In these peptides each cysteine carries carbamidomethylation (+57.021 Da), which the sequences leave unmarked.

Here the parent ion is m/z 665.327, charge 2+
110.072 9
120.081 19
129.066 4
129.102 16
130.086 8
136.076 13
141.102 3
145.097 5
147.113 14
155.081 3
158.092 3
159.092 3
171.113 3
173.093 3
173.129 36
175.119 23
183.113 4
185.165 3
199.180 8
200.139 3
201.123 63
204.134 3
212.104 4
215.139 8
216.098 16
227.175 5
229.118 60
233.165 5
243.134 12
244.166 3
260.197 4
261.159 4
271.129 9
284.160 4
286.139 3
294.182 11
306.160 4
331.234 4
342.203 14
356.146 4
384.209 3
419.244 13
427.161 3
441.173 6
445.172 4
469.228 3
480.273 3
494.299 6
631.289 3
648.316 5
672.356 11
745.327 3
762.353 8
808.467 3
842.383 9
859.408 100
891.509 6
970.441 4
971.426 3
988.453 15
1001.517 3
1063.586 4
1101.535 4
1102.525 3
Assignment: DLLEPNNDIMR (high)
Molecular formula: C55H92N16O20S | Theoretical neutral mass: 1328.6395 Da | Neutral mass: 1328.639 Da | Residues the ladder does not order: D1-L2, N7-D8
Explained peaks: 158.092 y1-NH3 | 175.119 y1 | 199.180 internal LL-CO | 201.123 a2 | 212.104 internal PN | 215.139 internal LE-CO | 227.175 internal LL | 229.118 b2 | 243.134 internal LE | 306.160 y2 | 342.203 b3 | 419.244 y3 | 441.173 internal PNND | 631.289 y5-NH3 | 648.316 y5 | 745.327 y6-NH3 | 762.353 y6 | 842.383 y7-NH3 | 859.408 y7 | 970.441 y8-H2O | 971.426 y8-NH3 | 988.453 y8 | 1101.535 y9

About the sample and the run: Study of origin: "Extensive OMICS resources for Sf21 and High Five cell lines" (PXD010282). Organisms in this study: Spodoptera frugiperda and Trichoplusia ni. Sample conditions: strain: Sf21; material: cells; extract: tryptic peptides, high pH reversed-phase prefractionated; method: MaxQuant Andromeda peak list, HCD FTMS. Digestion of the proteins employed trypsin. Fragment peaks have been charge-reduced to 1+ wherever their charge could be determined.